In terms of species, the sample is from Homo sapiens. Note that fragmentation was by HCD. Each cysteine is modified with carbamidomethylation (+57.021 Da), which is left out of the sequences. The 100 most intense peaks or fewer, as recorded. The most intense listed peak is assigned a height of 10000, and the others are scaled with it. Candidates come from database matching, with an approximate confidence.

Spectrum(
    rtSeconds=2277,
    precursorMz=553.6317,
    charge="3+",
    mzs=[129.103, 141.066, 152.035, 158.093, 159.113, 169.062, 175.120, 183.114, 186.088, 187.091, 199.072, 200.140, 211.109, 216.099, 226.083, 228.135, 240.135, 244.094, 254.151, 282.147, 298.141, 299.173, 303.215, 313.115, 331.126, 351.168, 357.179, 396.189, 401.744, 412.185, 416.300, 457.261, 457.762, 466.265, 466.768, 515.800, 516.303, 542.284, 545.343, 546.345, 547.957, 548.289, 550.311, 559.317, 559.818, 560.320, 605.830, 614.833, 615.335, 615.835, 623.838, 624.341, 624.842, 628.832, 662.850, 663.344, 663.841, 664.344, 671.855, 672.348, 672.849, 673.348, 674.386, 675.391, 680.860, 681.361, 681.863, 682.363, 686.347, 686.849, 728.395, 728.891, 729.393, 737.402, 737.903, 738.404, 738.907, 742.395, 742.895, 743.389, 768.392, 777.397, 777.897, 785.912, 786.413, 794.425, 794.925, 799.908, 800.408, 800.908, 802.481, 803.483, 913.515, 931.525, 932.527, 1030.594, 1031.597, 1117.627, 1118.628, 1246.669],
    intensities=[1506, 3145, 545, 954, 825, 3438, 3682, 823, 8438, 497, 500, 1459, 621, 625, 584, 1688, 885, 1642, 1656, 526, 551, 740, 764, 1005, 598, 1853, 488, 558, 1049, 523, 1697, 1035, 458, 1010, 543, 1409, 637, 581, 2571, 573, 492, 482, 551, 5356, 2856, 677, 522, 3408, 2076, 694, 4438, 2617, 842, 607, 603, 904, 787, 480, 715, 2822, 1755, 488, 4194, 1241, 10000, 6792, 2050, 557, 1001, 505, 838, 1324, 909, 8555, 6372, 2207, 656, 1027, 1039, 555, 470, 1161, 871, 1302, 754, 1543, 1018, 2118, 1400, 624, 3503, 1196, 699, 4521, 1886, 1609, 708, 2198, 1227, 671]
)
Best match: ANLNESVEKEELKR, 99%
Molecular formula: C69H119N21O26 | Calculated monoisotopic mass: 1657.8635 Da | Precursor mass error: +5.9 ppm | Intensity explained: 83% | Order not shown by the fragments: none
Interpreted peaks:
158.093 → a2+
169.062 → b2-NH3+
175.120 → y1+
186.088 → b2+
187.091 → b2+ isotope
200.140 → y3-NH3++
216.099 → internal NE-CO
226.083 → internal NE-H2O
228.135 → internal NL
244.094 → internal NE
282.147 → b3-NH3+
299.173 → b3+
303.215 → y2+
313.115 → internal NES-H2O
331.126 → internal NES
357.179 → internal LNE
396.189 → b4-NH3+
401.744 → y6++
416.300 → y3+
457.261 → y7-H2O++
457.762 → y7-H2O++ isotope
466.265 → y7++
466.768 → y7++ isotope
515.800 → y8++
516.303 → y8++ isotope
545.343 → y4+
546.345 → y4+ isotope
547.957 → prec-NH3+++
548.289 → prec-NH3+++ isotope
550.311 → y9-H2O++
559.317 → y9++
559.818 → y9++ isotope
560.320 → y9++ 2nd isotope
614.833 → y10-H2O++
615.335 → y10-H2O++ isotope
615.835 → y10-H2O++ 2nd isotope
623.838 → y10++
624.341 → y10++ isotope
624.842 → y10++ 2nd isotope
671.855 → y11-H2O++
672.348 → y11-NH3++
672.849 → y11-NH3++ isotope
673.348 → y11-NH3++ 2nd isotope
674.386 → y5+
675.391 → y5+ isotope
680.860 → y11++
681.361 → y11++ isotope
681.863 → y11++ 2nd isotope
682.363 → y11++ 3rd isotope
728.395 → y12-H2O++
728.891 → y12-NH3++
729.393 → y12-NH3++ isotope
737.402 → y12++
737.903 → y12++ isotope
738.404 → y12++ 2nd isotope
738.907 → y12++ 3rd isotope
785.912 → y13-NH3++
786.413 → y13-NH3++ isotope
794.425 → y13++
794.925 → y13++ isotope
802.481 → y6+
803.483 → y6+ isotope
913.515 → y7-H2O+
931.525 → y7+
932.527 → y7+ isotope
1030.594 → y8+
1031.597 → y8+ isotope
1117.627 → y9+
1118.628 → y9+ isotope
1246.669 → y10+